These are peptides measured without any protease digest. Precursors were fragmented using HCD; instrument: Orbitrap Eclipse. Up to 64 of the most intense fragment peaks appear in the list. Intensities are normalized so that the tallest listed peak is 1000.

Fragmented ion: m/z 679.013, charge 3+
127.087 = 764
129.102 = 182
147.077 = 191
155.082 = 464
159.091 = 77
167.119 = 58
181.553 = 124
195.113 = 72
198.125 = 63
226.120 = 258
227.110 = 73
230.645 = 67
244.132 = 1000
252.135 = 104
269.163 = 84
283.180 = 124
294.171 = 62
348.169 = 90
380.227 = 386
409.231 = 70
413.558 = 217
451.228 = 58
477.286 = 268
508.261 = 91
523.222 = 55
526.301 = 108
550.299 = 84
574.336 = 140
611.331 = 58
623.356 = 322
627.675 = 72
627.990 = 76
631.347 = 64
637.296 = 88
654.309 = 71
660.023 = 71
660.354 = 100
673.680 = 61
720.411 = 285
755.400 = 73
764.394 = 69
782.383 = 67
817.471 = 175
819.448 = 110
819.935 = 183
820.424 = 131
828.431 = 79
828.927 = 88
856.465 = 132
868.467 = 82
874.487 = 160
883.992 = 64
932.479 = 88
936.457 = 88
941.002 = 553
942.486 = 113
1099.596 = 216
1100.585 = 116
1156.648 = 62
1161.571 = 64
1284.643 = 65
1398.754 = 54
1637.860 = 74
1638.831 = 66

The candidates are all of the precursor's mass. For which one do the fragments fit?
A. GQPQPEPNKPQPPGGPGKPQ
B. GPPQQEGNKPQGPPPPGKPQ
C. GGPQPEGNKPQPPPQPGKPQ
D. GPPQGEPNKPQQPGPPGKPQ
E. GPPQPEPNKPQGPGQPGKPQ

Answer: B
Match counts for b and y ions: 7 for A, 20 for B, 4 for C, 8 for D and 7 for E.

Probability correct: 99%
Peak assignments: 147.077 (y1) | 244.132 (y2) | 526.301 (y5) | 623.356 (y6) | 720.411 (y7) | 817.471 (y8) | 409.231 (y8++) | 874.487 (y9) | 1099.596 (y11) | 550.299 (y11++) | 1398.754 (y14) | 764.394 (y15++) | 828.431 (y16++) | 941.002 (y18++) | 155.082 (b2) | 252.135 (b3) | 508.261 (b5) | 637.296 (b6) | 936.457 (b9) | 1161.571 (b11) | 226.120 (y2-H2O) | 755.400 (y15-H2O++) | 1637.860 (y16-H2O) | 1638.831 (y16-NH3) | 932.479 (y18-NH3++) | 127.087 (a2) | 167.119 (internal PP-CO) | 195.113 (internal PP) | 283.180 (internal PGK) | 477.286 (internal PPPGK) | 574.336 (internal PPPPGK) | 828.927 (y16++ 13C)